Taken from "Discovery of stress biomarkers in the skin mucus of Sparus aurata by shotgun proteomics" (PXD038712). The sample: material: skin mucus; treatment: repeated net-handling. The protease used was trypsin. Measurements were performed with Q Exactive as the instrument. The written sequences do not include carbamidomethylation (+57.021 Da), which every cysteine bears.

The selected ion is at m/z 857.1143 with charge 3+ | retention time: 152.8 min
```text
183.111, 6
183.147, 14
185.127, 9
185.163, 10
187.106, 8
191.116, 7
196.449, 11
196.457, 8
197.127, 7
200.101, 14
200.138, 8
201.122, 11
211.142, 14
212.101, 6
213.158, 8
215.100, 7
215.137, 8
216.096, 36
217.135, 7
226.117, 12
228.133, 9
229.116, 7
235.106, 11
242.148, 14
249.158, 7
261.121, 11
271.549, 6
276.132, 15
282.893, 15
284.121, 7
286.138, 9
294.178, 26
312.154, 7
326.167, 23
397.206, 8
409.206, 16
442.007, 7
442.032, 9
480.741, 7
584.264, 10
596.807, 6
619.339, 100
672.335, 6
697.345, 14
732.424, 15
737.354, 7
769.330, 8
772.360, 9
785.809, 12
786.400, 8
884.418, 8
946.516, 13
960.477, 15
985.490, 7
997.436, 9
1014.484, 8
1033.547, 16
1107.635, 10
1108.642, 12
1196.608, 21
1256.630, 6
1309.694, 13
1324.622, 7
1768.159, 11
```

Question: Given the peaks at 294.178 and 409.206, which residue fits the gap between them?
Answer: The spacing comes out at 115.028. That corresponds to aspartate (D), residue mass 115.027.

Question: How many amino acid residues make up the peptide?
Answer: Residue count: 23.

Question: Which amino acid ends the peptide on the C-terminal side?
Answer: K, that is, lysine.

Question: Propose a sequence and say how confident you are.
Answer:
  SQVDATIAQAFQLYSDVIPLDFK, probability 99%

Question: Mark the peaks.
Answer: 619.34 y5, 216.10 b2, 294.18 y2, 326.17 internal PLD, 1196.61 y10, 1033.55 y9, 409.21 y3, 732.42 y6, 697.35 b7-H2O, 946.52 y8, 1309.69 y11, 584.26 b6-H2O, 286.14 internal VDA, 786.40 b8, 985.49 b10